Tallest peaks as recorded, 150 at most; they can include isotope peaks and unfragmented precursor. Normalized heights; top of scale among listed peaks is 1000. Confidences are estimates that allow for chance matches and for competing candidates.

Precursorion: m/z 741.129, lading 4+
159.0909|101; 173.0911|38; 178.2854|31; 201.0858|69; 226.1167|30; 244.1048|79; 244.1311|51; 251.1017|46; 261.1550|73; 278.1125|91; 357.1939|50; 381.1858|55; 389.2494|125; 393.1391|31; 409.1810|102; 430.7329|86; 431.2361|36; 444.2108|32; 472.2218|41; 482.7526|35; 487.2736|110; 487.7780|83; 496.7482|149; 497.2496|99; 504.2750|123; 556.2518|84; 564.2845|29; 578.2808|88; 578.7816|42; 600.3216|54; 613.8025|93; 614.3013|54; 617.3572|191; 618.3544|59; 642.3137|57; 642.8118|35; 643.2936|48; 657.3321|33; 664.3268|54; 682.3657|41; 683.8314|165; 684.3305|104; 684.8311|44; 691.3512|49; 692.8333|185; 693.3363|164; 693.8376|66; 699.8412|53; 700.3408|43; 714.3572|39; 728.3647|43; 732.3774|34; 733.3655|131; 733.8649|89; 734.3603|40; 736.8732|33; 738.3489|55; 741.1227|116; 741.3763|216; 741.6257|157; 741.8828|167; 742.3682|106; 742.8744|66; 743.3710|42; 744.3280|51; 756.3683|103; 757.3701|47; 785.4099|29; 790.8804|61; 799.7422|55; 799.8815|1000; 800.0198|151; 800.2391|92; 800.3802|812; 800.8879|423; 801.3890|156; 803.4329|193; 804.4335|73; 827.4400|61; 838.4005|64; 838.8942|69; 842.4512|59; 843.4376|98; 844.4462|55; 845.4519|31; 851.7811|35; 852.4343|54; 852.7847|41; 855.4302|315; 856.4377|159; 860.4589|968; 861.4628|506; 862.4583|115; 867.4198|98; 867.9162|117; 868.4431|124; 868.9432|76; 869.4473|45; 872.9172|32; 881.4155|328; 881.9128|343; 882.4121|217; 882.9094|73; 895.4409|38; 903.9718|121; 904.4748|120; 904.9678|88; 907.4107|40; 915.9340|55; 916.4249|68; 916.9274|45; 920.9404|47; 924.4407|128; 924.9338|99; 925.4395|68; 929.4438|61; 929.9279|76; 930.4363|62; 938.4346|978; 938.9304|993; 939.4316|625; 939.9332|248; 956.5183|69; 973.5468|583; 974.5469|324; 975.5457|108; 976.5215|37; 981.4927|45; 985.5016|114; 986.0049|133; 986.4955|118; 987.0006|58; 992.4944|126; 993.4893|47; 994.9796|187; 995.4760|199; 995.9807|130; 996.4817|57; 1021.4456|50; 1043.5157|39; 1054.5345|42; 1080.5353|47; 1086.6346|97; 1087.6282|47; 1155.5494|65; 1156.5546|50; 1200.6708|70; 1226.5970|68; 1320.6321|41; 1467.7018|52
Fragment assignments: 261.1550: y2 | 389.2494: y3 | 504.2750: y4 | 617.3572: y5 | 803.4329: y6 | 860.4589: y7 | 430.7329: y7²⁺ | 973.5468: y8 | 487.2736: y8²⁺ | 1086.6346: y9 | 1200.6708: y10 | 682.3657: y11²⁺ | 868.4431: y15²⁺ | 903.9718: y16²⁺ | 985.5016: y17²⁺ | 657.3321: y17³⁺ | 851.7811: y22³⁺ | 201.0858: b2 | 409.1810: b4 | 556.2518: b5 | 643.2936: b6 | 756.3683: b7 | 855.4302: b8 | 992.4944: b9 | 496.7482: b9²⁺ | 1155.5494: b10 | 578.2808: b10²⁺ | 1226.5970: b11 | 613.8025: b11²⁺ | 642.3137: b12²⁺ | 692.8333: b13²⁺ | 799.8815: b15²⁺ | 881.4155: b16²⁺ | 938.4346: b17²⁺ | 994.9796: b18²⁺ | 600.3216: y5-NH3 | 842.4512: y7-H2O | 843.4376: y7-NH3 | 956.5183: y8-NH3 | 895.4409: y16-NH3²⁺ | 738.3489: b7-H2O | 683.8314: b13-H2O²⁺ | 733.3655: b14-H2O²⁺ | 790.8804: b15-H2O²⁺ | 929.4438: b17-H2O²⁺ | 929.9279: b17-NH3²⁺ | 173.0911: a2 | 244.1311: a3 | 381.1858: a4 | 827.4400: a8 | 736.8732: prec-NH3⁴⁺ | 741.1227: prec⁴⁺ | 278.1125: int. YN | 357.1939: int. IGW | 393.1391: int. DYN | 159.0909: immonium W | 431.2361: y7²⁺ isotope | 487.7780: y8²⁺ isotope | 497.2496: b9²⁺ isotope | 578.7816: b10²⁺ isotope | 614.3013: b11²⁺ isotope | 642.8118: b12²⁺ isotope | 684.3305: b13-H2O²⁺ isotope | 684.8311: b13-H2O²⁺ 2nd isotope | 693.3363: b13²⁺ isotope | 693.8376: b13²⁺ 2nd isotope | 733.8649: b14-H2O²⁺ isotope | 734.3603: b14-H2O²⁺ 2nd isotope | 741.3763: prec⁴⁺ isotope | 741.6257: prec⁴⁺ 2nd isotope | 741.8828: prec⁴⁺ 3rd isotope | 757.3701: b7 isotope | 800.3802: b15²⁺ isotope | 800.8879: b15²⁺ 2nd isotope | 801.3890: b15²⁺ 3rd isotope | 804.4335: y6 isotope | 844.4462: y7-NH3 isotope | 845.4519: y7-NH3 2nd isotope | 856.4377: b8 isotope | 861.4628: y7 isotope | 862.4583: y7 2nd isotope | 868.9432: y15²⁺ isotope | 869.4473: y15²⁺ 2nd isotope | 881.9128: b16²⁺ isotope | 882.4121: b16²⁺ 2nd isotope | 882.9094: b16²⁺ 3rd isotope | 904.4748: y16²⁺ isotope | 930.4363: b17-NH3²⁺ isotope | 938.9304: b17²⁺ isotope | 939.4316: b17²⁺ 2nd isotope | 939.9332: b17²⁺ 3rd isotope | 974.5469: y8 isotope | 975.5457: y8 2nd isotope | 986.0049: y17²⁺ isotope | 993.4893: b9 isotope | 995.4760: b18²⁺ isotope | 995.9807: b18²⁺ 2nd isotope | 996.4817: b18²⁺ 3rd isotope | 1156.5546: b10 isotope
Best hit: AEAHFSLVHYAGTVDYNIIGWLDKNK (firm, 99%)
PTMs: none
Elemental formula: C137H201N35O39
Monoisotopic mass: 2960.4821 Da
Intensity explained: 85%
Bond coverage: 21 of 25
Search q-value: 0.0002
Protein match: Myosin-4 (Myh4, Q5SX39)
Protein positions: 576-601
Observed mass: 2960.487 Da
Order not fixed by the main ion series: A1-E2, A3-H4, V14-D15, N25-K26

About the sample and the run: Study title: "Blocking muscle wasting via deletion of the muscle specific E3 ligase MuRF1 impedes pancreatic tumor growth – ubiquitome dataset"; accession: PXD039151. The sample was prepared from Mus musculus. Sample conditions: material: tibialis anterior muscle (pooled); extract: diGly (K-ε-GG) ubiquitin remnant peptide enrichment. The proteins had been digested by trypsin. Which instrument and fragmentation? Orbitrap Fusion Lumos and HCD.